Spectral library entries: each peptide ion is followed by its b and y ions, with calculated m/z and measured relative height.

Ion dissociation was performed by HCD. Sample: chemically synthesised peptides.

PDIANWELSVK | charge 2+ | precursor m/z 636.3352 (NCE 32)
Masse 1174.610, Int. 22 (y10)
Masse 1059.583, Int. 22 (y9)
Masse 946.499, Int. 40 (y8)
Masse 939.457, Int. 1 (b8)
Masse 875.462, Int. 25 (y7)
Masse 826.373, Int. 4 (b7)
Masse 761.419, Int. 16 (y6)
Masse 697.330, Int. 3 (b6)
Masse 575.340, Int. 13 (y5)
Masse 511.251, Int. 5 (b5)
Masse 446.297, Int. 16 (y4)
Masse 397.208, Int. 9 (b4)
Masse 333.213, Int. 18 (y3)
Masse 326.171, Int. 28 (b3)
Masse 246.181, Int. 7 (y2)
Masse 213.087, Int. 100 (b2)
Masse 147.113, Int. 19 (y1)

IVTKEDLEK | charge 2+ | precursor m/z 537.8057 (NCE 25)
Masse 961.520, Int. 8 (y8)
Masse 928.499, Int. 10 (b8)
Masse 862.452, Int. 100 (y7)
Masse 799.456, Int. 4 (b7)
Masse 761.404, Int. 13 (y6)
Masse 686.372, Int. 11 (b6)
Masse 633.309, Int. 11 (y5)
Masse 571.345, Int. 2 (b5)
Masse 504.266, Int. 3 (y4)
Masse 481.264, Int. 32 (y8(2+))
Masse 431.729, Int. 49 (y7(2+))
Masse 389.239, Int. 12 (y3)
Masse 381.206, Int. 1 (y6(2+))
Masse 314.207, Int. 5 (b3)
Masse 276.155, Int. 3 (y2)
Masse 213.160, Int. 41 (b2)
Masse 147.113, Int. 13 (y1)

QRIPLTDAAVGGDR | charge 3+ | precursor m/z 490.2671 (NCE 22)
Masse 966.537, Int. 24 (b9)
Masse 895.500, Int. 9 (b8)
Masse 861.406, Int. 4 (y9)
Masse 824.462, Int. 12 (b7)
Masse 760.358, Int. 9 (y8)
Masse 709.436, Int. 6 (b6)
Masse 645.331, Int. 10 (y7)
Masse 608.388, Int. 15 (b5)
Masse 574.294, Int. 35 (y6)
Masse 561.817, Int. 2 (b11(2+))
Masse 536.275, Int. 1 (y11(2+))
Masse 533.306, Int. 9 (b10(2+))
Masse 503.257, Int. 64 (y5)
Masse 483.772, Int. 49 (b9(2+))
Masse 448.253, Int. 58 (b8(2+))
Masse 431.207, Int. 3 (y9(2+))
Masse 412.735, Int. 28 (b7(2+))
Masse 404.189, Int. 100 (y4)
Masse 398.251, Int. 7 (b3)
Masse 355.221, Int. 7 (b6(2+))
Masse 347.167, Int. 12 (y3)
Masse 323.169, Int. 2 (y7(2+))
Masse 304.698, Int. 4 (b5(2+))
Masse 287.651, Int. 3 (y6(2+))
Masse 285.167, Int. 1 (b2)
Masse 252.132, Int. 11 (y5(2+))
Masse 248.156, Int. 4 (b4(2+))
Masse 175.119, Int. 4 (y1)

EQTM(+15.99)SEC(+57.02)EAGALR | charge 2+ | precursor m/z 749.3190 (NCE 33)
Masse 1240.530, Int. 22 (y11)
Masse 1139.482, Int. 15 (y10)
Masse 992.447, Int. 100 (y9)
Masse 905.415, Int. 36 (y8)
Masse 776.372, Int. 66 (y7)
Masse 620.768, Int. 7 (y11(2+))
Masse 616.341, Int. 25 (y6)
Masse 570.245, Int. 5 (y10(2+))
Masse 487.299, Int. 37 (y5)
Masse 416.262, Int. 38 (y4)
Masse 388.690, Int. 2 (y7(2+))
Masse 359.240, Int. 8 (y3)
Masse 359.156, Int. 6 (b3)
Masse 288.203, Int. 17 (y2)
Masse 258.108, Int. 17 (b2)
Masse 175.119, Int. 20 (y1)

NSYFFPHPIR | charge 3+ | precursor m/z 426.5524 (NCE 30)
Masse 913.504, Int. 9 (y7)
Masse 766.436, Int. 18 (y6)
Masse 619.367, Int. 100 (y5)
Masse 582.303, Int. 1 (y9(2+))
Masse 538.787, Int. 2 (y8(2+))
Masse 522.315, Int. 17 (y4)
Masse 457.256, Int. 14 (y7(2+))
Masse 385.256, Int. 83 (y3)
Masse 383.722, Int. 24 (y6(2+))
Masse 365.146, Int. 3 (b3)
Masse 310.187, Int. 77 (y5(2+))
Masse 288.203, Int. 3 (y2)
Masse 261.661, Int. 40 (y4(2+))
Masse 202.082, Int. 9 (b2)
Masse 193.132, Int. 4 (y3(2+))
Masse 175.119, Int. 11 (y1)

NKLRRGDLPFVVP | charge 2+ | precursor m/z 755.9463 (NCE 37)
Masse 1296.754, Int. 2 (b11)
Masse 1268.747, Int. 4 (y11)
Masse 1197.685, Int. 2 (b10)
Masse 999.562, Int. 1 (y9)
Masse 953.564, Int. 2 (b8)
Masse 840.480, Int. 11 (b7)
Masse 725.453, Int. 2 (b6)
Masse 698.925, Int. 18 (y12(2+))
Masse 698.415, Int. 29 (b12(2+))
Masse 671.413, Int. 1 (y6)
Masse 668.431, Int. 4 (b5)
Masse 648.880, Int. 57 (b11(2+))
Masse 634.877, Int. 100 (y11(2+))
Masse 599.346, Int. 56 (b10(2+))
Masse 578.335, Int. 3 (y10(2+))
Masse 558.329, Int. 1 (y5)
Masse 525.812, Int. 8 (b9(2+))
Masse 512.330, Int. 3 (b4)
Masse 477.286, Int. 7 (b8(2+))
Masse 420.744, Int. 59 (b7(2+))
Masse 363.230, Int. 2 (b6(2+))
Masse 356.229, Int. 2 (b3)
Masse 243.145, Int. 1 (b2)
Masse 215.139, Int. 9 (y2)
Masse 116.071, Int. 20 (y1)

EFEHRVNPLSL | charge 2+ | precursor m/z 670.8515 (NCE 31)
Masse 1122.569, Int. 14 (b9)
Masse 1064.585, Int. 20 (y9)
Masse 935.542, Int. 18 (y8)
Masse 912.432, Int. 92 (b7)
Masse 798.483, Int. 12 (y7)
Masse 699.321, Int. 13 (b5)
Masse 605.304, Int. 20 (b10(2+))
Masse 561.788, Int. 31 (b9(2+))
Masse 543.220, Int. 6 (b4)
Masse 505.246, Int. 85 (b8(2+))
Masse 456.720, Int. 100 (b7(2+))
Masse 429.271, Int. 24 (y4)
Masse 350.164, Int. 6 (b5(2+))
Masse 277.118, Int. 18 (b2)
Masse 219.134, Int. 25 (y2)
Masse 132.102, Int. 15 (y1)
Masse 110.071, Int. 5 (imm H)

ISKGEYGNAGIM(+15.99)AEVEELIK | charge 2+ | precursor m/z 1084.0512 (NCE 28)
Masse 1489.757, Int. 25 (y14)
Masse 1318.692, Int. 25 (y12)
Masse 1247.655, Int. 50 (y11)
Masse 1090.553, Int. 50 (b11)
Masse 1077.550, Int. 50 (y9)
Masse 983.993, Int. 100 (y18(2+))
Masse 954.456, Int. 25 (b18(2+))
Masse 930.514, Int. 25 (y8)
Masse 920.447, Int. 75 (b9)
Masse 897.914, Int. 50 (b17(2+))
Masse 730.435, Int. 50 (y6)
Masse 678.346, Int. 75 (b6)
Masse 631.366, Int. 50 (y5)
Masse 515.282, Int. 50 (b5)
Masse 502.324, Int. 25 (y4)
Masse 373.281, Int. 25 (y3)
Masse 260.197, Int. 50 (y2)

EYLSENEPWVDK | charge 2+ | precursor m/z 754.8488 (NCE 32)
Masse 1216.584, Int. 20 (y10)
Masse 1103.500, Int. 59 (y9)
Masse 1016.468, Int. 17 (y8)
Masse 887.426, Int. 25 (y7)
Masse 865.357, Int. 1 (b7)
Masse 773.383, Int. 9 (y6)
Masse 644.340, Int. 100 (y5)
Masse 547.287, Int. 9 (y4)
Masse 493.229, Int. 2 (b4)
Masse 444.217, Int. 2 (y7(2+))
Masse 406.197, Int. 6 (b3)
Masse 361.208, Int. 28 (y3)
Masse 293.113, Int. 77 (b2)
Masse 262.140, Int. 45 (y2)
Masse 147.113, Int. 12 (y1)

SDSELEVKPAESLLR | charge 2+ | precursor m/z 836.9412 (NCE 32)
Masse 1254.742, Int. 5 (y11)
Masse 1141.658, Int. 22 (y10)
Masse 1012.615, Int. 27 (y9)
Masse 913.547, Int. 47 (y8)
Masse 785.452, Int. 100 (y7)
Masse 760.336, Int. 8 (b7)
Masse 735.912, Int. 13 (y13(2+))
Masse 692.396, Int. 3 (y12(2+))
Masse 688.399, Int. 4 (y6)
Masse 661.268, Int. 18 (b6)
Masse 627.874, Int. 9 (y11(2+))
Masse 532.225, Int. 13 (b5)
Masse 488.319, Int. 9 (y4)
Masse 457.277, Int. 3 (y8(2+))
Masse 419.141, Int. 19 (b4)
Masse 290.098, Int. 6 (b3)
Masse 288.203, Int. 1 (y2)
Masse 203.066, Int. 8 (b2)
Masse 175.119, Int. 13 (y1)

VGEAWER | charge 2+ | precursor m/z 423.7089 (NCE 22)
Masse 747.342, Int. 100 (y6)
Masse 690.321, Int. 36 (y5)
Masse 672.299, Int. 3 (b6)
Masse 561.278, Int. 34 (y4)
Masse 543.256, Int. 1 (b5)
Masse 490.241, Int. 23 (y3)
Masse 374.175, Int. 2 (y6(2+))
Masse 357.177, Int. 5 (b4)
Masse 345.664, Int. 2 (y5(2+))
Masse 304.162, Int. 7 (y2)
Masse 286.140, Int. 11 (b3)
Masse 175.119, Int. 5 (y1)
Masse 157.097, Int. 20 (b2)

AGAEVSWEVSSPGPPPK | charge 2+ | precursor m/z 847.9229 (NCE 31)
Masse 1366.700, Int. 21 (y13)
Masse 1267.632, Int. 99 (y12)
Masse 1180.600, Int. 100 (y11)
Masse 994.520, Int. 84 (y10)
Masse 865.478, Int. 49 (y9)
Masse 830.368, Int. 8 (b8)
Masse 766.409, Int. 43 (y8)
Masse 679.377, Int. 21 (y7)
Masse 592.345, Int. 83 (y6)
Masse 515.246, Int. 12 (b6)
Masse 438.271, Int. 34 (y4)
Masse 428.214, Int. 12 (b5)
Masse 341.218, Int. 13 (y3)
Masse 329.146, Int. 45 (b4)
Masse 244.166, Int. 7 (y2)
Masse 200.103, Int. 23 (b3)
Masse 129.066, Int. 13 (b2)

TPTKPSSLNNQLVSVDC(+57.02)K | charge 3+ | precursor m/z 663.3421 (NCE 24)
Masse 1281.680, Int. 5 (b12)
Masse 1168.596, Int. 5 (b11)
Masse 1062.525, Int. 8 (y9)
Masse 1040.537, Int. 5 (b10)
Masse 948.482, Int. 9 (y8)
Masse 926.494, Int. 12 (b9)
Masse 895.459, Int. 6 (y16(2+))
Masse 841.441, Int. 5 (b16(2+))
Masse 820.423, Int. 50 (y7)
Masse 812.451, Int. 9 (b8)
Masse 780.888, Int. 5 (y14(2+))
Masse 707.339, Int. 100 (y6)
Masse 690.878, Int. 9 (b13(2+))
Masse 645.330, Int. 11 (y11(2+))
Masse 641.344, Int. 35 (b12(2+))
Masse 608.271, Int. 79 (y5)
Masse 588.788, Int. 5 (y10(2+))
Masse 584.801, Int. 47 (b11(2+))
Masse 521.239, Int. 6 (y4)
Masse 520.772, Int. 12 (b10(2+))
Masse 474.745, Int. 5 (y8(2+))
Masse 463.751, Int. 9 (b9(2+))
Masse 428.250, Int. 14 (b4)
Masse 422.170, Int. 17 (y3)
Masse 354.173, Int. 3 (y6(2+))
Masse 307.143, Int. 18 (y2)
Masse 300.155, Int. 8 (b3)
Masse 199.108, Int. 12 (b2)
Masse 147.113, Int. 9 (y1)